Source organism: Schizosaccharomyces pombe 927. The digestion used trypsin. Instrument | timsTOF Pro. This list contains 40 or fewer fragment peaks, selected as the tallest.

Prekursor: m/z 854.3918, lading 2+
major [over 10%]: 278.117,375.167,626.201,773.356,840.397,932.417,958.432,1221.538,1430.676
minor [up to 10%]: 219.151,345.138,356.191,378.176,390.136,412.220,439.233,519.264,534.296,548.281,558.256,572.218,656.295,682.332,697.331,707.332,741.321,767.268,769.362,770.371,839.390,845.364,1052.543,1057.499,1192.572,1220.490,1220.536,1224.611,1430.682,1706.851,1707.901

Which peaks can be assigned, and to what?
519.264 [y4+], 682.332 [y5+], 769.362 [y6+], 932.417 [y7+], 1220.536 [y10+], 1430.676 [y12+], 278.117 [b2+], 375.167 [b3+], 707.332 [y12-NH3++], 558.256 [b5-NH3+], 412.220 [int. NPIS], 1221.538 [y10+ M+1]

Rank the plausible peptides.
YNPISNSYSYSAWR - 99%

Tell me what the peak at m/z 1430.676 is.
The annotation at m/z 1430.676 is y12+, which stands for the last 12 residues (PISNSYSYSAWR), charge 1+.

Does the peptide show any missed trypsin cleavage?
No missed sites.

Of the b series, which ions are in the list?
b2 and b3.

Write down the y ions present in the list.
y4, y5, y6, y7, y10 and y12.